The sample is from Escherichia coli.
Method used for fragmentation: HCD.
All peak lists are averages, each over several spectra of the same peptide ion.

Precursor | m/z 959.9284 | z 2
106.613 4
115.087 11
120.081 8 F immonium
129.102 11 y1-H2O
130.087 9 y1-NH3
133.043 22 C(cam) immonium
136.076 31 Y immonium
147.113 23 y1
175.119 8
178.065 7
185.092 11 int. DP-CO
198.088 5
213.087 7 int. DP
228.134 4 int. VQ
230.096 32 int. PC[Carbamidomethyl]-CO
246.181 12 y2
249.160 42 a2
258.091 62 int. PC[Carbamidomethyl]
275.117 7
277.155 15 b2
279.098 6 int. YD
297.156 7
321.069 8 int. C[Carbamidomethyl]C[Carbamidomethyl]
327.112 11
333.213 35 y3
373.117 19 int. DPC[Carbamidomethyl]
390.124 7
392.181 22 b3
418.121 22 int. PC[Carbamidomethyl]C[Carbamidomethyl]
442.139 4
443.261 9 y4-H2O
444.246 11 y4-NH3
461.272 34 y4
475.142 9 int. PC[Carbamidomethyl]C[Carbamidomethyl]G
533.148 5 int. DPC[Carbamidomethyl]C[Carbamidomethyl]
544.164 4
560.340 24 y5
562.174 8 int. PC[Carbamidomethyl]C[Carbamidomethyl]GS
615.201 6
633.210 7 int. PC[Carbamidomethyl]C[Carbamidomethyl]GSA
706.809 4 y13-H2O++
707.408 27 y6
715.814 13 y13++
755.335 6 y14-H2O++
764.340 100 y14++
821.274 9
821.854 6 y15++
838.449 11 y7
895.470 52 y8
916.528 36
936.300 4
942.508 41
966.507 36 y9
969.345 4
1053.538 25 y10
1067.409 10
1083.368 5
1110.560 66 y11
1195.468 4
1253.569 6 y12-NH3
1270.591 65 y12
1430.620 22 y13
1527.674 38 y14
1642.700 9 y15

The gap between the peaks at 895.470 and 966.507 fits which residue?
The gap is 71.037, which matches alanine (A), residue mass 71.037.

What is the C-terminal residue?
K, that is, lysine.

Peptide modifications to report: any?
Yes, the peptide is modified: carbamidomethylation on C5 and carbamidomethylation on C6.

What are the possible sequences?
IYDPC[Carbamidomethyl]C[Carbamidomethyl]GSAGMFVQSVK, firm, 99%

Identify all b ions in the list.
b2 and b3.

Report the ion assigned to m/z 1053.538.
Assignment for m/z 1053.538: y10, i.e. the last 10 residues (SAGMFVQSVK), charge 1+.

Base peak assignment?
m/z 764.340 corresponds to y14++, i.e. the last 14 residues (PCCGSAGMFVQSVK), charge 2+.

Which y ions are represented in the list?
y1, y2, y3, y4, y5, y6, y7, y8, y9, y10, y11, y12, y13, y14 and y15.